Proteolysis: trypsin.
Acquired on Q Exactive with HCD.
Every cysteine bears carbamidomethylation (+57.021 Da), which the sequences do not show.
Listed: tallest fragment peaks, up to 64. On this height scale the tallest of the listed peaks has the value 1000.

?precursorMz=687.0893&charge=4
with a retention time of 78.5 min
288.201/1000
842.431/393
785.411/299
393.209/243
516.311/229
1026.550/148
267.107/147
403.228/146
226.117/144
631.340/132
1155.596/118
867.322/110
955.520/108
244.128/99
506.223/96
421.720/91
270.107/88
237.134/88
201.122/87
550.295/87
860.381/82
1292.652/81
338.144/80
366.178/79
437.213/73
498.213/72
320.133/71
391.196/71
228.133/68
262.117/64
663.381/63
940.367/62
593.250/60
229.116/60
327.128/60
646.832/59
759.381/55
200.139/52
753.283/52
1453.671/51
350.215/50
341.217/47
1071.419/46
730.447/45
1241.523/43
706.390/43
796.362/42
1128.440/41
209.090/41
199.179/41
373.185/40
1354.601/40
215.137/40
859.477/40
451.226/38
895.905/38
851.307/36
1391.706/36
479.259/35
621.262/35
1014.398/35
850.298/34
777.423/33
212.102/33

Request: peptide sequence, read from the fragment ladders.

The precursor appears at m/z 687.0893 with charge 4+; its neutral mass is 2744.328 Da.

In the y series, reading runs from the C-terminus and begins at water plus a proton (19.018):
y2 288.201: +269.183 = tentatively L/I + R, order unknown
y3 403.228: +115.027 = D
y4 516.311: +113.083 = L/I
y5 631.340: +115.029 = D
y7 785.411: +154.071 = tentatively G + P, order unknown
y8 842.431: +57.020 = G
y9 955.520: +113.089 = L/I
y10 1026.550: +71.030 = A
y11 1155.596: +129.046 = E
y12 1292.652: +137.056 = H
End of the y ladder to MH+: 1452.68 = residues left unassigned

Beginning at a proton (1.007), read the b ions from the N-terminus:
b2 244.128: +243.121 = tentatively D + K, or G + W, or R + S, order unknown
b3 391.196: +147.068 = F
b4 506.223: +115.027 = D
b5 593.250: +87.027 = S
b6 753.283: +160.033 = C(+57.02)
b7 867.322: +114.039 = N
b8 1014.398: +147.076 = F
b9 1128.440: +114.042 = N
b10 1241.523: +113.083 = L/I
b11 1354.601: +113.078 = L/I
b12 1453.671: +99.070 = V

These singly charged ions give only part of the sequence: <243.121>FDSCNFNLLVHEALG<154.071>DLD<269.183>. L = Leu or Ile.

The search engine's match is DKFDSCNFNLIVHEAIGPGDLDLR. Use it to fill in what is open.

DK weighs 243.122, for the gap of 243.121.
PG weighs 154.074, for the gap of 154.071.
LR weighs 269.185, for the gap of 269.183.
Total: 2744.323 Da calculated, 2744.328 Da from the precursor.

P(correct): 99%
Fragment annotation: int NL-CO 200.139, int DL-CO 201.122, int GPG 212.102, b2-H2O 226.117, int NL 228.133, int DL 229.116, int VH 237.134, b2 244.128, int NF 262.117, int HE 267.107, int PGD 270.107, y2 288.201, int HEA-H2O 320.133, int GPGD 327.128, int HEA 338.144, int NLI 341.217, int IVH 350.215, int VHE 366.178, b3-H2O 373.185, b3 391.196, y7^2 393.209, y3 403.228, y8^2 421.720, int VHEA 437.213, int HEAI 451.226, int IVHE 479.259, int PGDLD 498.213, b4 506.223, y4 516.311, b5 593.250, b10^2 621.262, y5 631.340, y12^2 646.832, b6 753.283, y7 785.411, y8 842.431, b7-NH3 850.298, b7-NH3 13C 851.307, b14^2 860.381, b7 867.322, b15^2 895.905, y9 955.520, b8 1014.398, y10 1026.550, b9 1128.440, y11 1155.596, b10 1241.523, y12 1292.652, b11 1354.601, b12 1453.671